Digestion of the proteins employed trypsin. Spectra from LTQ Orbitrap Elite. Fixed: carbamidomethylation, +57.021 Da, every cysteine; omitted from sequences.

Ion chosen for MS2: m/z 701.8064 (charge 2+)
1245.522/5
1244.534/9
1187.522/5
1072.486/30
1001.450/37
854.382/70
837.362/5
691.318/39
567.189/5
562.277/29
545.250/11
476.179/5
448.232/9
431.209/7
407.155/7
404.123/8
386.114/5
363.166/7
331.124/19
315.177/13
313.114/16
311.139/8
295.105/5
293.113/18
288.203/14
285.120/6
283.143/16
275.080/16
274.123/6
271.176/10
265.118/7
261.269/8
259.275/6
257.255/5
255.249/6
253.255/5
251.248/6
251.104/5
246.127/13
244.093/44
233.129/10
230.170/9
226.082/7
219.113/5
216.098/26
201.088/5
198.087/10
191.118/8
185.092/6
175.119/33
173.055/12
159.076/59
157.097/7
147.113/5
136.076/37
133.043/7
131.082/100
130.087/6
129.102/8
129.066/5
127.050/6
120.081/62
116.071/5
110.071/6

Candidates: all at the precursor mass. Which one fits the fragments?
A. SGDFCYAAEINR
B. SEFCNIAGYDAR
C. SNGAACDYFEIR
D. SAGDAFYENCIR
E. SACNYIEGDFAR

(D)
b and y ions matched in the spectrum: 3 for A, 1 for B, 2 for C, 13 for D and 3 for E.

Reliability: 0.99
Fragment matches: immonium F (120.081) | int. AG (129.066) | a2 (131.082) | immonium C(cam) (133.043) | immonium Y (136.076) | b2 (159.076) | int. GD (173.055) | y1 (175.119) | int. AF-CO (191.118) | b3-H2O (198.087) | b3 (216.098) | int. AF (219.113) | int. EN-H2O (226.082) | int. EN (244.093) | int. CI-CO (246.127) | int. YE-CO (265.118) | y2-NH3 (271.176) | int. CI (274.123) | int. NC (275.080) | int. FY-CO (283.143) | y2 (288.203) | int. YE (293.113) | int. FY (311.139) | b4-H2O (313.114) | b4 (331.124) | int. ENC-H2O (386.114) | int. ENC (404.123) | int. YEN (407.155) | y3-NH3 (431.209) | y3 (448.232) | y4-NH3 (545.250) | y4 (562.277) | int. YENC (567.189) | y5 (691.318) | y6-NH3 (837.362) | y6 (854.382) | y7 (1001.450) | y8 (1072.486) | y9 (1187.522) | y10 (1244.534)